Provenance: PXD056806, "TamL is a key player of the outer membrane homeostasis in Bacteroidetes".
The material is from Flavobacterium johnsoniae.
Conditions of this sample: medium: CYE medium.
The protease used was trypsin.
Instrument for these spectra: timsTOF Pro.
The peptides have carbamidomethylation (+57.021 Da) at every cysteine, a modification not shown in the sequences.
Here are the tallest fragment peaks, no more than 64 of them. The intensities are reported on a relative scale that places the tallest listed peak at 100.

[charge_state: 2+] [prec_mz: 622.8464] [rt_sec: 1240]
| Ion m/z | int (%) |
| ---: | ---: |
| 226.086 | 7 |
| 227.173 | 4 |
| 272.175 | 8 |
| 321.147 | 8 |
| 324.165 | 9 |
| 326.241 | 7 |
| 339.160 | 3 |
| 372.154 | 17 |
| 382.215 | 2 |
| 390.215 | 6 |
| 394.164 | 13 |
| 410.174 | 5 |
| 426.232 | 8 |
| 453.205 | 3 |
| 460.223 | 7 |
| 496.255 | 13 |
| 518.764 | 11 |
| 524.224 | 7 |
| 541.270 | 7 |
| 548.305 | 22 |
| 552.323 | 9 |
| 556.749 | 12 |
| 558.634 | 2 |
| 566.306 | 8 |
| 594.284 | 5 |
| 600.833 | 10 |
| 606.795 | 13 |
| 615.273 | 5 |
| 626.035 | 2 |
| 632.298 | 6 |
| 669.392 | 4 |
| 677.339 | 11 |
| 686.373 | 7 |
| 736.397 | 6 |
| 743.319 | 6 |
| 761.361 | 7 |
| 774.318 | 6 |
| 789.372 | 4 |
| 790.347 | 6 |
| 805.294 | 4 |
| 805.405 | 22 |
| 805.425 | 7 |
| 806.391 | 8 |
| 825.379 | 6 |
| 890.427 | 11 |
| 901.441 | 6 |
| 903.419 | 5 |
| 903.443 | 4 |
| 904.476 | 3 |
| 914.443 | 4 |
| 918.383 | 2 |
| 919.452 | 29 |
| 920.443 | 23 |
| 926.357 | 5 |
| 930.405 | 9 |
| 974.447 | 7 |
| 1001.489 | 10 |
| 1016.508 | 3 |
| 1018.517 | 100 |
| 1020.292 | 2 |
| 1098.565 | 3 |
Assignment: LIVNGAETQTAK
Certainty: uncertain
Lower-ranked matches: IIVNGAETQTAK (uncertain)
Observed mass: 1243.678 Da
Fragment ions under the best match:
| m/z | ion |
|---|---|
| 1018.517 | y10 |
| 919.452 | y9 |
| 548.305 | y5 |
| 805.405 | y8 |
| 677.339 | y6 |
| 1001.489 | y10-NH3 |
| 566.306 | y11^2 |
| 326.241 | b3 |
| 460.223 | y9^2 |
| 901.441 | y9-H2O |
| 227.173 | b2 |
| 1098.565 | b11 |